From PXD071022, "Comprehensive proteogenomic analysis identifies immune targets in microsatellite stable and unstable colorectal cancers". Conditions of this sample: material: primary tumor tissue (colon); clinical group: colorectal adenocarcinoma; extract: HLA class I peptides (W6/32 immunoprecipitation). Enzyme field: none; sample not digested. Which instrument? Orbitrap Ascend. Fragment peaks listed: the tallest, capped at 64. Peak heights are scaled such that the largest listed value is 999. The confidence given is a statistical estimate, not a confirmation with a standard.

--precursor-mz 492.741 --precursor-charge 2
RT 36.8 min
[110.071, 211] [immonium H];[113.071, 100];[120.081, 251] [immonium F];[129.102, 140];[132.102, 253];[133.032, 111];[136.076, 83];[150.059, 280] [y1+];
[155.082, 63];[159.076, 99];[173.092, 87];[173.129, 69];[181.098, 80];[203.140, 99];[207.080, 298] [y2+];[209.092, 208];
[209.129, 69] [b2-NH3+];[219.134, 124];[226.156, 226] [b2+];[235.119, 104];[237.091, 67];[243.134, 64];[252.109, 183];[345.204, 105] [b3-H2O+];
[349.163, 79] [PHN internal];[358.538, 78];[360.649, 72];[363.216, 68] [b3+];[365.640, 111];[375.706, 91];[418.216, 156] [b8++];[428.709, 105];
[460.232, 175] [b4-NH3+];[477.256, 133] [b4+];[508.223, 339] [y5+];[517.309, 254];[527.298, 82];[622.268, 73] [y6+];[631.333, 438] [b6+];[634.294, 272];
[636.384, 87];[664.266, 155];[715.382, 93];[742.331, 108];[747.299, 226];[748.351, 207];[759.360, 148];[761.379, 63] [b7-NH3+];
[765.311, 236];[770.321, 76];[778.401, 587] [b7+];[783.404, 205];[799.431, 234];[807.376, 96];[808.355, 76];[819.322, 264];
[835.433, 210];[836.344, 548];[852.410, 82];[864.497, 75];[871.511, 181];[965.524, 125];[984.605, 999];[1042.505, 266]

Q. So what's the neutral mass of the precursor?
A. From (m/z − 1.00728) × 2 we get 983.467 Da.

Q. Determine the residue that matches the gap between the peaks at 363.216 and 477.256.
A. A gap of 114.040 fits asparagine (N), residue mass 114.043.

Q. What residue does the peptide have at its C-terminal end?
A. Methionine, written M.

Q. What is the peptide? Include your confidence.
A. {"KPHNPGFGM": "99%"}

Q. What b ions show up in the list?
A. b2, b3, b4, b6, b7 and b8.